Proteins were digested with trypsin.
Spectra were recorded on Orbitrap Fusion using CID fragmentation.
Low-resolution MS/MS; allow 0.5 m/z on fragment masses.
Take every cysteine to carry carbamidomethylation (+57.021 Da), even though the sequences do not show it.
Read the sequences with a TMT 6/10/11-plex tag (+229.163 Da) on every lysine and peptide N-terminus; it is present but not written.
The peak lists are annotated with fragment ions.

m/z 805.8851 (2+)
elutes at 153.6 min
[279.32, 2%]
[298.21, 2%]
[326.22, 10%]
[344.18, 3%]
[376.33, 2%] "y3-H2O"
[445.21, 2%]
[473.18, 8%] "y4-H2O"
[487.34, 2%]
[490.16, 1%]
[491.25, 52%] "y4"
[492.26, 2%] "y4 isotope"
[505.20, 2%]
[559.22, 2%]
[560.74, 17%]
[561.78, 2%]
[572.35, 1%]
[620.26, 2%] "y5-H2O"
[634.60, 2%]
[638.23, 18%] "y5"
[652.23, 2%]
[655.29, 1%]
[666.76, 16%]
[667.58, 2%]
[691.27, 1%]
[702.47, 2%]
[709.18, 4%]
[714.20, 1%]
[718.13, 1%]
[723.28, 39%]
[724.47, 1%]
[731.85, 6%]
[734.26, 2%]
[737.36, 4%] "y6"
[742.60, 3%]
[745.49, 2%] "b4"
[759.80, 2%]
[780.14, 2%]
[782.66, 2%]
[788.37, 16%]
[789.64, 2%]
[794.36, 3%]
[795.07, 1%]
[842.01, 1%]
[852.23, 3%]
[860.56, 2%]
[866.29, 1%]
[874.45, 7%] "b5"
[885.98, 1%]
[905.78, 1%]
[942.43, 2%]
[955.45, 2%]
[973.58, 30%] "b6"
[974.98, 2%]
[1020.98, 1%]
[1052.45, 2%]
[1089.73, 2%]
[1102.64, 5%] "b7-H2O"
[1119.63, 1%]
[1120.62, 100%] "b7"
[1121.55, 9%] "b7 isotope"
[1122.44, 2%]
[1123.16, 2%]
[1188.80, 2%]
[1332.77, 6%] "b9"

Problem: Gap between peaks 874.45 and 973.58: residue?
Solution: The residue matching the gap of 99.13 is valine (V), residue mass 99.07.

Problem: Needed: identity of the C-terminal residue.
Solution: Phenylalanine (F).

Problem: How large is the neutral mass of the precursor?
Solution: (m/z − 1.00728) × 2 = 1609.756 Da.

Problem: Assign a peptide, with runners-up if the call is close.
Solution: AEEWEVM[Oxidation]PDLF
Posterior probability: 0.99

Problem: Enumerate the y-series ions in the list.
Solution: y4, y5 and y6.

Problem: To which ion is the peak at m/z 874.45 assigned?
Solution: m/z 874.45, ion b5, the first 5 residues (AEEWE), charge 1+.

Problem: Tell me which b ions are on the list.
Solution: b4, b5, b6, b7 and b9.

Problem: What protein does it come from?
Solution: Small ribosomal subunit protein uS2 (PAPYR_6278, A0ABQ8UFG5), residues 503 to 513.